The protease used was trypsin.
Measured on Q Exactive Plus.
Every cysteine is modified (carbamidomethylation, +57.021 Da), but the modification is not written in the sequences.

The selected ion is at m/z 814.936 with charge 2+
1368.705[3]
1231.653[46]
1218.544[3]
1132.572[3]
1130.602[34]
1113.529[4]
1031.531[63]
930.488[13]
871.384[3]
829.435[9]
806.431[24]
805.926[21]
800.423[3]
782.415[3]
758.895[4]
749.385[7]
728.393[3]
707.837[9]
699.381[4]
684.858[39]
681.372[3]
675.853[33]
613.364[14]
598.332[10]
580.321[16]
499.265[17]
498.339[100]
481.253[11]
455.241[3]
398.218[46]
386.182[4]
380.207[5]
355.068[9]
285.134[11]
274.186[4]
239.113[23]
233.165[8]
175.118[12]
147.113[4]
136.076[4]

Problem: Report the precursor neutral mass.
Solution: Neutral mass: 1627.857 Da; formula: (m/z − 1.00728) × 2.

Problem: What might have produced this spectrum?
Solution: IFHTVTTTDDPIIR (confidence 99%)

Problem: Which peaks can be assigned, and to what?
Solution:
- 175.118: y1
- 233.165: a2
- 239.113: int(HT)
- 285.134: int(FH)
- 380.207: b3-H2O
- 386.182: int(FHT)
- 398.218: b3
- 481.253: b4-H2O
- 498.339: y4
- 499.265: b4
- 580.321: b5-H2O
- 598.332: b5
- 613.364: y5
- 675.853: y12-H2O²⁺
- 681.372: b6-H2O
- 684.858: y12²⁺
- 699.381: b6
- 728.393: y6
- 749.385: y13-H2O²⁺
- 782.415: b7-H2O
- 800.423: b7
- 805.926: parent-H2O²⁺
- 806.431: parent-H2O²⁺ M+1
- 829.435: y7
- 930.488: y8
- 1031.531: y9
- 1113.529: b10-H2O
- 1130.602: y10
- 1231.653: y11
- 1368.705: y12

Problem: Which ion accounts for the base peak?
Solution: m/z 498.339 represents y4, namely the last 4 residues (PIIR), charge 1+.

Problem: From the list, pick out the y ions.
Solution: y1, y4, y5, y6, y7, y8, y9, y10, y11 and y12.

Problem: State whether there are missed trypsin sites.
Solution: No missed sites.